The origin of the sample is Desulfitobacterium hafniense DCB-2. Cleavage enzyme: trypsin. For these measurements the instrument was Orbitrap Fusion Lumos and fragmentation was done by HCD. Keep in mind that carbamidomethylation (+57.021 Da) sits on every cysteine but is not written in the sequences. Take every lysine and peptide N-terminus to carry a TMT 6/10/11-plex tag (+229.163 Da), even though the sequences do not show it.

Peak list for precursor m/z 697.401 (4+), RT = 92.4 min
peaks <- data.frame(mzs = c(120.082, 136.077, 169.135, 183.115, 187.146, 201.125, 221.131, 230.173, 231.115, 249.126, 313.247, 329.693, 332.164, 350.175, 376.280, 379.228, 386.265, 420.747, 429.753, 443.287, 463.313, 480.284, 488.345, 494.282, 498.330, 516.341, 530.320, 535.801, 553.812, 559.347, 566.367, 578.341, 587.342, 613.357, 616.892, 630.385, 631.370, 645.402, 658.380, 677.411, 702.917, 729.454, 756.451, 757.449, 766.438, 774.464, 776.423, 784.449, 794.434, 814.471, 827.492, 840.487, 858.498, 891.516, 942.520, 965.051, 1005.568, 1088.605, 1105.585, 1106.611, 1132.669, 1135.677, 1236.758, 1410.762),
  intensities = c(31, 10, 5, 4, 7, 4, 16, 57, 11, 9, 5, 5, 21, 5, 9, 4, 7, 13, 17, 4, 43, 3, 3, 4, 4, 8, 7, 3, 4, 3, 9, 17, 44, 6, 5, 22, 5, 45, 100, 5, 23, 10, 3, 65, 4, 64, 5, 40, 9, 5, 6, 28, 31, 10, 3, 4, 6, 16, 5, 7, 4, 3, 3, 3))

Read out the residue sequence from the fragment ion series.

Precursor m/z 697.401, charge 4+, neutral mass 2785.575 Da.

Stepping through the y ions from the C-terminus, beginning from water plus a proton (19.018):
y1 376.280: +357.262 = K(+229.16)
y2 463.313: +87.033 = S
y3 578.341: +115.028 = D
y4 677.411: +99.070 = V
y5 774.464: +97.053 = P
What remains between the final y ion and the whole peptide (MH+)? 2012.12 = an unread stretch

b series (read from the N-terminus; start 1.007, a proton):
b 386.265: +385.258 = a gap consistent with R, or G + V, after taking off the terminal +229.16
b 443.287: +57.022 = G
b 530.320: +87.033 = S
b 587.342: +57.022 = G
b 658.380: +71.038 = A
b 757.449: +99.069 = V
b 858.498: +101.049 = T
b 1005.568: +147.070 = F
b 1106.611: +101.043 = T

b 1106.611 plus y 774.464 differs from the neutral mass plus two protons by 906.51 = an unread stretch

What the steps support is {385.258}GSGAVTFT{906.51}PVDSK; they leave the rest open.

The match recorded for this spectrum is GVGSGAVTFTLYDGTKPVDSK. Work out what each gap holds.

385.258 Da is (tmt)-GV, whose residues add up to 385.253.
906.51 Da is LYDGTK(tmt), whose residues add up to 906.501.
Total: 2785.547 Da calculated, 2785.575 Da from the precursor.

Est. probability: 99%
Assignments: 120.082 [F immonium], 136.077 [Y immonium], 183.115 [int. VT-H2O], 201.125 [int. VT], 221.131 [int. TF-CO], 230.173 [intact tag], 231.115 [int. TF-H2O], 249.126 [int. TF], 332.164 [int. TFT-H2O], 350.175 [int. TFT], 376.280 [y1], 386.265 [b2], 443.287 [b3], 463.313 [y2], 498.330 [int. GTK-H2O], 516.341 [int. GTK], 530.320 [b4], 559.347 [a5], 566.367 [y6++], 578.341 [y3], 587.342 [b5], 616.892 [y7++], 630.385 [a6], 631.370 [int. DGTK], 645.402 [y8++], 658.380 [b6], 677.411 [y4], 702.917 [y9++], 729.454 [a7], 756.451 [y5-H2O], 757.449 [b7], 774.464 [y5], 784.449 [y10++], 840.487 [b8-H2O], 858.498 [b8], 891.516 [y12++], 965.051 [y13++], 1005.568 [b9], 1088.605 [b10-H2O], 1106.611 [b10]